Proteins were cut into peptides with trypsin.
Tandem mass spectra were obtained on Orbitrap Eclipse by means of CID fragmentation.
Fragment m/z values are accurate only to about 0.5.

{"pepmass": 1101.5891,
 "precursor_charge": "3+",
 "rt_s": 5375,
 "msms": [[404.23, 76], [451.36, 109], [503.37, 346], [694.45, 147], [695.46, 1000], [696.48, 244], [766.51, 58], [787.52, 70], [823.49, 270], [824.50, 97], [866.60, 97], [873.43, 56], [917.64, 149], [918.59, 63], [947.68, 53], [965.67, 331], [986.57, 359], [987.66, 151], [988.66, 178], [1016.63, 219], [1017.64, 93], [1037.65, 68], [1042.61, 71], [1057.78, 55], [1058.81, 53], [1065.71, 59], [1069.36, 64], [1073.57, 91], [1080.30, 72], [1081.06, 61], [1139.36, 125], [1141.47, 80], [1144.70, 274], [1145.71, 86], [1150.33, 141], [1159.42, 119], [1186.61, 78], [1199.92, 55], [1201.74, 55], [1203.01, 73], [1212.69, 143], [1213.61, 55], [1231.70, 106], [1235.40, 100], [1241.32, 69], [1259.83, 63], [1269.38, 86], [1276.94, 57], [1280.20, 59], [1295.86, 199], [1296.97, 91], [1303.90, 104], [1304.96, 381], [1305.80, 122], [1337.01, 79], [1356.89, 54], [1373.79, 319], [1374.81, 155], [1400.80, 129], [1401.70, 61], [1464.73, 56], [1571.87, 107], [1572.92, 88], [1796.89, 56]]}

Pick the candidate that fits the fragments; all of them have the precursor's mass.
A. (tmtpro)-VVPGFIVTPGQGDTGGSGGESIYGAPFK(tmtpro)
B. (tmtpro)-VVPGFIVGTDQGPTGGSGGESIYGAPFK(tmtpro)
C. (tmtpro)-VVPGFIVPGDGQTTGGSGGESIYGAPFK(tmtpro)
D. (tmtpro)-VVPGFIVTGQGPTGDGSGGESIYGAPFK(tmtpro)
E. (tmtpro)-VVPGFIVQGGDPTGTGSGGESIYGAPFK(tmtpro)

Answer: E

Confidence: 0.99
Marked peaks:
ion	m/z
y3	695.46
b25^2	1304.96
y6	986.57
b2	503.37
y17^2	965.67
b11	1373.79
b8	1144.70
y5	823.49
y3 isotope	696.48
b7	1016.63
b25-H2O^2	1295.86
a7	988.66
b11 isotope	1374.81
y6 isotope	987.66
b6	917.64
b22-H2O^2	1150.33
y26^2	1400.80
b22^2	1159.42
y1	451.36
b13	1571.87
b23-H2O^2	1231.70
y15^2	866.60
y5 isotope	824.50
b7 isotope	1017.64
b13 isotope	1572.92
b8 isotope	1145.71
b24^2	1269.38
y8	1186.61
b1	404.23
y20^2	1080.30
y19-H2O^2	1042.61
b6 isotope	918.59
y4	766.51
b9	1201.74
b11-NH3	1356.89